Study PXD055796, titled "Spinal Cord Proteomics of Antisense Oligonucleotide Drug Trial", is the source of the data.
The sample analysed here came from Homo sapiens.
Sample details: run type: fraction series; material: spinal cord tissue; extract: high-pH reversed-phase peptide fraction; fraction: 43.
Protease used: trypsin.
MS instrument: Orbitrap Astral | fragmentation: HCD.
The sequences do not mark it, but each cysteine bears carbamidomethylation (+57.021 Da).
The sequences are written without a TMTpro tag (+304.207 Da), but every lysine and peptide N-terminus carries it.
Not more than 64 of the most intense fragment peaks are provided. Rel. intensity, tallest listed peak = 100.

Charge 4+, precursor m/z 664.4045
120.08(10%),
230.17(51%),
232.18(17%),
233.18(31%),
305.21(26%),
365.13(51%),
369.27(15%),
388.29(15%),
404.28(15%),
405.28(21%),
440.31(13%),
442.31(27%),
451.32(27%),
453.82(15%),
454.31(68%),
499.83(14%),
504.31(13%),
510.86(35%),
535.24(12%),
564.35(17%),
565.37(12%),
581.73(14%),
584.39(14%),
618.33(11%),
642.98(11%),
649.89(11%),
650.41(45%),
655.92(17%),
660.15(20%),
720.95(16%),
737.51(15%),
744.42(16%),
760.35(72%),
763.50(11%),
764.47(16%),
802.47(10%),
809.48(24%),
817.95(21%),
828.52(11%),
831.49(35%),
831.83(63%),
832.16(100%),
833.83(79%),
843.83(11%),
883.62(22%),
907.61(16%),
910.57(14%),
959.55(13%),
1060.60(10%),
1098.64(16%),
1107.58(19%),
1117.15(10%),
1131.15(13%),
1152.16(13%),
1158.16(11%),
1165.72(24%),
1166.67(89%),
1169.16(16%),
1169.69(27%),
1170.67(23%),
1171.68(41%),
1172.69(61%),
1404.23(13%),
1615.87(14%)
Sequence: KAVLFCLSEDKK (confidence 0.99)
Elemental formula: C96[13C]28H208N20[15N]8O31S
Calculated monoisotopic mass: 2653.5983 Da
Error: -3.5 ppm
Backbone bonds with an ion: 9 of 11
Protein: Cofilin-1 (CFL1, P23528)
Observed mass: 2653.589 Da
Order not shown by the fragments: A2-V3, C6-L7
Peak annotations:
120.08(10%) imm F,
230.17(51%) none,
232.18(17%) none,
233.18(31%) none,
305.21(26%) intact tag,
365.13(51%) none,
369.27(15%) b1++,
388.29(15%) none,
404.28(15%) none,
405.28(21%) none,
440.31(13%) none,
442.31(27%) y2++,
451.32(27%) y1+,
453.82(15%) none,
454.31(68%) b3++,
499.83(14%) y3++,
504.31(13%) none,
510.86(35%) b4++,
535.24(12%) none,
564.35(17%) y4++,
565.37(12%) none,
581.73(14%) none,
584.39(14%) b5++,
618.33(11%) none,
642.98(11%) none,
649.89(11%) none,
650.41(45%) none,
655.92(17%) none,
660.15(20%) precursor-NH3++++,
720.95(16%) b7++,
737.51(15%) b1+,
744.42(16%) y7++,
760.35(72%) none,
763.50(11%) none,
764.47(16%) b8++,
802.47(10%) none,
809.48(24%) none,
817.95(21%) y8++,
828.52(11%) none,
831.49(35%) none,
831.83(63%) none,
832.16(100%) none,
833.83(79%) none,
843.83(11%) none,
883.62(22%) y2+,
907.61(16%) b3+,
910.57(14%) none,
959.55(13%) y11++,
1060.60(10%) none,
1098.64(16%) none,
1107.58(19%) none,
1117.15(10%) none,
1131.15(13%) none,
1152.16(13%) none,
1158.16(11%) none,
1165.72(24%) none,
1166.67(89%) none,
1169.16(16%) none,
1169.69(27%) none,
1170.67(23%) none,
1171.68(41%) none,
1172.69(61%) none,
1404.23(13%) none,
1615.87(14%) none